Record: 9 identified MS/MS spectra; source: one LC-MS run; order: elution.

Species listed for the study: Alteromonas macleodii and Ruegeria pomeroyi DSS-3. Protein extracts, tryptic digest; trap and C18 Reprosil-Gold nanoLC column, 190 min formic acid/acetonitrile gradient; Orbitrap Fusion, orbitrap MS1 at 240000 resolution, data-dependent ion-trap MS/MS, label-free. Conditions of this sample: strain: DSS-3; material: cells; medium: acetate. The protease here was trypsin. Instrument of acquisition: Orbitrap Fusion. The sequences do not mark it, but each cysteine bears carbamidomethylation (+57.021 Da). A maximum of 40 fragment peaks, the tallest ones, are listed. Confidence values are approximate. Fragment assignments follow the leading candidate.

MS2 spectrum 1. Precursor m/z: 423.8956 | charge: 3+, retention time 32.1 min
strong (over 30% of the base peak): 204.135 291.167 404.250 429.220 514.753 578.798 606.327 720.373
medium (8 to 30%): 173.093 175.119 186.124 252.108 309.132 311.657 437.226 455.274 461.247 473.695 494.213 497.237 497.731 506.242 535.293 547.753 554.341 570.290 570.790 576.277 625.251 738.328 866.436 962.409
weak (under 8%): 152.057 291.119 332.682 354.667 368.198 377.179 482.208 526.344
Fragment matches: 204.135 [y2], 291.167 [y3], 404.250 [y4], 535.293 [y5], 606.327 [y6], 720.373 [y7], 429.220 [y8^2+], 514.753 [y10^2+], 578.798 [y11^2+], 332.682 [b6^2+], 368.198 [b7^2+], 866.436 [b8], 186.124 [y2-H2O], 506.242 [y10-NH3^2+], 570.290 [y11-NH3^2+], 252.108 [internal NH], 309.132 [internal GNH], 437.226 [internal KGNH], 570.790 [y11-NH3^2+ isotope]
Possible sequences:
1. IKGNHNAMLSGK 99%
PTMs: none
Stretches of unproven order: G3-N4, G11-K12

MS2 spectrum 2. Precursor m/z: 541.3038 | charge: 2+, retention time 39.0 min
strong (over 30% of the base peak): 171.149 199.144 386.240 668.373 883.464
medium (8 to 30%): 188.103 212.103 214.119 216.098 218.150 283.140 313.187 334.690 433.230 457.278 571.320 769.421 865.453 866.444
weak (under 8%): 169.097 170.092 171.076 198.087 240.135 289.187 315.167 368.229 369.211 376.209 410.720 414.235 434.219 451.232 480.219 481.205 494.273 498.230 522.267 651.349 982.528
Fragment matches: 218.150 [y2], 289.187 [y3], 386.240 [y4], 457.278 [y5], 571.320 [y6], 668.373 [y7], 334.690 [y7^2+], 769.421 [y8], 883.464 [y9], 982.528 [y10], 199.144 [b2], 313.187 [b3], 414.235 [b4], 368.229 [y4-H2O], 369.211 [y4-NH3], 651.349 [y7-NH3], 376.209 [y8-H2O^2+], 865.453 [y9-H2O], 866.444 [y9-NH3], 433.230 [y9-H2O^2+], 171.149 [a2], 169.097 [internal AP], 188.103 [internal NT-CO], 198.087 [internal NT-H2O], 212.103 [internal PN], 214.119 [internal VN], 216.098 [internal NT], 240.135 [internal APA], 283.140 [internal PNA], 315.167 [internal VNT], 451.232 [internal PNAPA], 522.267 [internal PNAPAA]
Possible sequences:
1. VVNTPNAPAAK 99%
PTMs: none
Stretches of unproven order: A10-K11

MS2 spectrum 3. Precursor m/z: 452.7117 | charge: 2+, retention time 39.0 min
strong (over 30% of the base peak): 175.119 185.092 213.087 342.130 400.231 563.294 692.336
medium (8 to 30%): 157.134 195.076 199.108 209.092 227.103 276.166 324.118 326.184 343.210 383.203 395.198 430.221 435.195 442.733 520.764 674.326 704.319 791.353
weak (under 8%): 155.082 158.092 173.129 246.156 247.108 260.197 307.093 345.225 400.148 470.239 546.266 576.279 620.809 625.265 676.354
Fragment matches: 175.119 [y1], 246.156 [y2], 343.210 [y3], 400.231 [y4], 563.294 [y5], 692.336 [y6], 395.198 [y7^2+], 213.087 [b2], 342.130 [b3], 158.092 [y1-NH3], 326.184 [y3-NH3], 383.203 [y4-NH3], 546.266 [y5-NH3], 674.326 [y6-H2O], 195.076 [b2-H2O], 324.118 [b3-H2O], 185.092 [a2], 155.082 [internal GP], 199.108 [internal PE-CO], 209.092 [internal PE-H2O], 227.103 [internal PE]
Possible sequences:
1. DPEYGPAR 99%
PTMs: none
Stretches of unproven order: none

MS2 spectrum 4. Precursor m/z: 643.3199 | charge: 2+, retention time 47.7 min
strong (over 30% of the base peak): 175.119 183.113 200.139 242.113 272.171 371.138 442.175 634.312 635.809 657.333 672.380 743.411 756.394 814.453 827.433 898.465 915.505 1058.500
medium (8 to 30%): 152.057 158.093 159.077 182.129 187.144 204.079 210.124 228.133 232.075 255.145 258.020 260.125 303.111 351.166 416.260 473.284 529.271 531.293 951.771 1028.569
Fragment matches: 175.119 [y1], 272.171 [y2], 529.271 [y5], 657.333 [y6], 756.394 [y7], 827.433 [y8], 898.465 [y9], 1058.500 [y10], 228.133 [b2], 158.093 [y1-NH3], 255.145 [y2-NH3], 210.124 [b2-H2O], 371.138 [b3-NH3], 442.175 [b4-NH3], 200.139 [a2], 634.312 [precursor-H2O^2+], 204.079 [internal CA-CO], 232.075 [internal CA], 303.111 [internal CAA]
Possible sequences:
1. QVCAAVQAGEPR 99%
PTMs: only the fixed ones
Stretches of unproven order: Q1-V2, A8-E10

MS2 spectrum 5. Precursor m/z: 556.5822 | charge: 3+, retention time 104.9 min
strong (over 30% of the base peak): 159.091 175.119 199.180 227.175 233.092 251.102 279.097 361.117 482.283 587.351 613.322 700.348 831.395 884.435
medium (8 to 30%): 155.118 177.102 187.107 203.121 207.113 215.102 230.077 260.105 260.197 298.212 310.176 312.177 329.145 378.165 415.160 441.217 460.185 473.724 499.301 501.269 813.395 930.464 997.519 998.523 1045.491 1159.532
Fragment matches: 175.119 [y1], 312.177 [y2], 482.283 [y4], 613.322 [y5], 700.348 [y6], 831.395 [y7], 930.464 [y8], 1045.491 [y9], 1159.532 [y10], 279.097 [b2], 378.165 [b3], 251.102 [a2], 187.107 [internal DV-CO], 215.102 [internal DV], 230.077 [internal ND], 329.145 [internal NDV], 361.117 [internal MND], 460.185 [internal DVMN]
Possible sequences:
1. YDVMNDVMSMGIHR 99%
PTMs: none
Stretches of unproven order: Y1-D2, G11-I12

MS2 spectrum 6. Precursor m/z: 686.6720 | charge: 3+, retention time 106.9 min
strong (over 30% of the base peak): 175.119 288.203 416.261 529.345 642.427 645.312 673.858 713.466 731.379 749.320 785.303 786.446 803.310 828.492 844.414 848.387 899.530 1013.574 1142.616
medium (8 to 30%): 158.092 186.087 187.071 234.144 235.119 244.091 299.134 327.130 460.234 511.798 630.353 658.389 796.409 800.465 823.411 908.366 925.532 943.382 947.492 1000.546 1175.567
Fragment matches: 175.119 [y1], 288.203 [y2], 416.261 [y3], 529.345 [y4], 642.427 [y5], 713.466 [y6], 828.492 [y7], 899.530 [y8], 1013.574 [y9], 1142.616 [y10], 803.310 [b8], 158.092 [y1-NH3], 327.130 [b4-NH3], 785.303 [b8-H2O], 186.087 [internal NA], 187.071 [internal AD], 244.091 [internal EN]
Possible sequences:
1. QSGASDEQLENADALLQLR 99%
PTMs: none
Stretches of unproven order: Q1-Q8

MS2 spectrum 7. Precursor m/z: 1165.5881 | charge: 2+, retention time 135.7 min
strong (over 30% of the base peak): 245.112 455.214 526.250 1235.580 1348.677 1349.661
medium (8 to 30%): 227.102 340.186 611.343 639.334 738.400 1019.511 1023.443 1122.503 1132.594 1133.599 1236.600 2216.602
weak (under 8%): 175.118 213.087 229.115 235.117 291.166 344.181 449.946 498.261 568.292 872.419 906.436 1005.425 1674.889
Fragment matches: 245.112 [y2], 344.181 [y3], 1023.443 [b9], 1122.503 [b10], 1235.580 [b11], 1348.677 [b12], 227.102 [y2-H2O], 738.400 [y7-H2O], 1005.425 [b9-H2O], 213.087 [internal DP], 235.117 [internal PH], 340.186 [internal LPE], 455.214 [internal PELD], 526.250 [internal PELDA], 639.334 [internal PELDAL]
Possible sequences:
1. TDPHEQESVVLLPELDALVPE 90%
PTMs: none
Stretches of unproven order: T1-V9, P13-L18, P20-E21

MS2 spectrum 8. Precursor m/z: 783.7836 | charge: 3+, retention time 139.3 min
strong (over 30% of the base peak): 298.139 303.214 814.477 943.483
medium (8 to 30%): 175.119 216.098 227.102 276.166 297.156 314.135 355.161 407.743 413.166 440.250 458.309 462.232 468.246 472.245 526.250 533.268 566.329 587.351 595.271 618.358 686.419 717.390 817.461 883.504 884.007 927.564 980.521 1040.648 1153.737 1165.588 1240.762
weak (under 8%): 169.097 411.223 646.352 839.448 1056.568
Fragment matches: 175.119 [y1], 303.214 [y2], 618.358 [y5], 814.477 [y7], 407.743 [y7^2+], 927.564 [y8], 1040.648 [y9], 1153.737 [y10], 1240.762 [y11], 883.504 [y16^2+], 216.098 [b2], 297.156 [b3-H2O], 298.139 [b3-NH3], 355.161 [b4-NH3], 468.246 [b5-NH3], 566.329 [b6-H2O], 169.097 [internal PA], 413.166 [internal PAED], 526.250 [internal PAEDL], 884.007 [y16^2+ isotope]
Possible sequences:
1. QSVGLVPAEDLSLLLPVLSDKR 90%
PTMs: none
Stretches of unproven order: Q1-S2, V3-V6, P7-L11, P16-V17, L18-D20

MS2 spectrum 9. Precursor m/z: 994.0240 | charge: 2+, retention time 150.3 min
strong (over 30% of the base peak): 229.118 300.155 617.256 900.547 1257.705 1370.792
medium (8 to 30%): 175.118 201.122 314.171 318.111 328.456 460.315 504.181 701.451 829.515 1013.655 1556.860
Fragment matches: 460.315 [y4], 701.451 [y7], 829.515 [y8], 900.547 [y9], 1013.655 [y10], 1257.705 [y12], 1370.792 [y13], 1556.860 [y15], 229.118 [b2], 300.155 [b3], 617.256 [b6], 201.122 [a2], 314.171 [internal EIA], 318.111 [internal DAM]
Possible sequences:
1. IDAMGEIDEIAQGLATIVK 99%
PTMs: none
Stretches of unproven order: I1-D2, G5-E6, D8-E9, G13-A15, T16-K19